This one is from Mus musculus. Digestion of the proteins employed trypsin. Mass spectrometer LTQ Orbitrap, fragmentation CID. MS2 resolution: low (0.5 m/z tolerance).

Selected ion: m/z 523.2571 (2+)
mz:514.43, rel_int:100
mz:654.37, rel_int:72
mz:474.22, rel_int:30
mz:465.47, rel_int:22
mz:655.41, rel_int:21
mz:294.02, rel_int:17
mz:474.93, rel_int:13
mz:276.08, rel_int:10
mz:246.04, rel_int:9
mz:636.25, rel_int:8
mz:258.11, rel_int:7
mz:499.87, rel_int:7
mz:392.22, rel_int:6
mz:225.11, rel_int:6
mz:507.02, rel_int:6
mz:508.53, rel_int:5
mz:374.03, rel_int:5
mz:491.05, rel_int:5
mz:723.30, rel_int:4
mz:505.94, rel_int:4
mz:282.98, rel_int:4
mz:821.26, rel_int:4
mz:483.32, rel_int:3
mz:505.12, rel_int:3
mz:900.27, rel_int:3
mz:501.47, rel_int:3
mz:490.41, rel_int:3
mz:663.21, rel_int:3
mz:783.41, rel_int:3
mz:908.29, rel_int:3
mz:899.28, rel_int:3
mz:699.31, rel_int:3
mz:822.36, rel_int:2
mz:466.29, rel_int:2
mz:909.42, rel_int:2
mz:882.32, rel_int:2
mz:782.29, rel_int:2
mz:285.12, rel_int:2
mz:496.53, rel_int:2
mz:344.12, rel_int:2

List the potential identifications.
1. HSS(ph)PPLTVK (confidence 98%)

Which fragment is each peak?
514.43 precursor-H2O++; 654.37 y(6); 474.22 precursor-H3PO4++; 655.41 y(6) M+1; 294.02 b(3)-H3PO4; 246.04 y(2); 636.25 y(6)-H2O; 392.22 b(3); 225.11 b(2); 374.03 b(3)-H2O; 723.30 y(7)-H3PO4; 821.26 y(7); 908.29 y(8); 899.28 b(8); 699.31 b(6); 822.36 y(7) M+1; 782.29 b(7)-H2O

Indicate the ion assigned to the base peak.
The signal at m/z 514.43 corresponds to precursor-H2O++, namely the whole peptide after loss of water.